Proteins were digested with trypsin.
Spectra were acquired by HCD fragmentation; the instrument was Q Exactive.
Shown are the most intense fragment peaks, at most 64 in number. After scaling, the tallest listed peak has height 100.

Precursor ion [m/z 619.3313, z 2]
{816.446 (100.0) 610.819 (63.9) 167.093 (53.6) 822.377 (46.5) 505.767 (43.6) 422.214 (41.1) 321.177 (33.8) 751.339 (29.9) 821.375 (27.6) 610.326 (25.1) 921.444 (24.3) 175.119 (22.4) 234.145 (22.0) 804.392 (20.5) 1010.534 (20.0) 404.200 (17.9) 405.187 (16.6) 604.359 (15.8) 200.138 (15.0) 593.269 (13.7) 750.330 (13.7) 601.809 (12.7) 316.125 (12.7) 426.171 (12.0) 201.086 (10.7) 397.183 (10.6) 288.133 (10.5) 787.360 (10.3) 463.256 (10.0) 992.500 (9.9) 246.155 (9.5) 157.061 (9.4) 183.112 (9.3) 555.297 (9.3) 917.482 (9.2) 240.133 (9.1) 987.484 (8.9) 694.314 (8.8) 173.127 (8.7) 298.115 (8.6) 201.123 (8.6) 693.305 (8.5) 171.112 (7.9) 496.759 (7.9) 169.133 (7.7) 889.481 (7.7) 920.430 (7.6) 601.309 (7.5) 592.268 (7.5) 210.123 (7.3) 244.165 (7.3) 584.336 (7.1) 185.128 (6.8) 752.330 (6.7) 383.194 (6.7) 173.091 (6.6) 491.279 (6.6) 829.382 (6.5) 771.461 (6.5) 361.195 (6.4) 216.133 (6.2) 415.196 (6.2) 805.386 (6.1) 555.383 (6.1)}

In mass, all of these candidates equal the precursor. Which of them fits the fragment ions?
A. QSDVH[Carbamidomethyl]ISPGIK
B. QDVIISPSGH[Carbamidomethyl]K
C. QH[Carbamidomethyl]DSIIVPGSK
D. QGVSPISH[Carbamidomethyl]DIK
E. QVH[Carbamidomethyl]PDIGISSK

Answer: E
b and y ions with a match: 2 for A, 1 for B, 2 for C, 1 for D and 11 for E.

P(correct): 90%
Peak annotations: 171.112 is int(IG), 173.127 is int(IS-CO), 183.112 is int(IS-H2O), 200.138 is a2, 201.123 is int(IS), 210.123 is b2-H2O, 216.133 is y2-H2O, 234.145 is y2, 321.177 is y3, 383.194 is int(PDIG), 404.200 is b3-H2O, 405.187 is b3-NH3, 422.214 is b3, 491.279 is y5, 496.759 is y9-H2O^2, 505.767 is y9^2, 555.297 is y10^2, 604.359 is y6, 610.326 is prec-H2O^2, 610.819 is prec-NH3^2, 787.360 is b7-NH3, 804.392 is b7, 816.446 is y8, 917.482 is b8, 987.484 is b9-NH3, 992.500 is y9-H2O, 1010.534 is y9